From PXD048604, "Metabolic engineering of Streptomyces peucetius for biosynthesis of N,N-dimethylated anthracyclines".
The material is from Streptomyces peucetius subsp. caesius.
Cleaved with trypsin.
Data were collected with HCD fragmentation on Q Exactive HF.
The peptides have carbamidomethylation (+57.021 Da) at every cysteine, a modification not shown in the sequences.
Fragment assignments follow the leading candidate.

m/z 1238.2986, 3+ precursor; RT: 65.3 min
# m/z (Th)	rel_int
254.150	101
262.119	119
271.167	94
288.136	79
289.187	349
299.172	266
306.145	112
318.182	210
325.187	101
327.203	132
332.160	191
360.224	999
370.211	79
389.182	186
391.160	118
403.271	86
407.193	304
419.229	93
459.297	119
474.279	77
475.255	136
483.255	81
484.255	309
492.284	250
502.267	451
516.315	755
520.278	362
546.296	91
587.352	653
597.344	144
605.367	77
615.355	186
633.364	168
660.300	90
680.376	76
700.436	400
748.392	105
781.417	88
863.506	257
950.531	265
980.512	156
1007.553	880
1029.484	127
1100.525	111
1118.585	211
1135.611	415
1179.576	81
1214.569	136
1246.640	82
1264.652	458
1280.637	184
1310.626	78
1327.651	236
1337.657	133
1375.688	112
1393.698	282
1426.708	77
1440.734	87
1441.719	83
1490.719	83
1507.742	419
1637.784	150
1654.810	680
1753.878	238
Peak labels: int(FN) (262.119); int(TFG-H2O) (288.136); y3 (289.187); int(NIA) (299.172); int(TFG) (306.145); int(FGL) (318.182); int(PNI) (325.187); int(NLV) (327.203); b3-H2O (332.160); y4 (360.224); b4-H2O (389.182); int(FNE) (391.160); b4 (407.193); int(TFGL) (419.229); y5 (459.297); a5 (492.284); b5-H2O (502.267); y6 (516.315); b5 (520.278); y7 (587.352); a6 (605.367); b6-H2O (615.355); b6 (633.364); y8 (700.436); b7 (748.392); y9 (863.506); y10 (950.531); b19²⁺ (980.512); y11 (1007.553); y12-NH3 (1118.585); y12 (1135.611); y13-H2O (1246.640); y13 (1264.652); b12 (1280.637); b13 (1337.657); y14-H2O (1375.688); y14 (1393.698); y15-NH3 (1490.719); y15 (1507.742); y16-NH3 (1637.784); y16 (1654.810); y17 (1753.878)
Call: TTFGLIDDTSKTGPNIANLVFNEEQGSYLAGVAAAK
Probability correct: 99%
PTMs: none
Elemental formula: C164H258N42O56
Error: +2.9 ppm
Bond coverage: 21 of 35
From protein: BMP family ABC transporter substrate-binding protein (OGH68_22815, A0ABY6IAH3)
Location: 125-160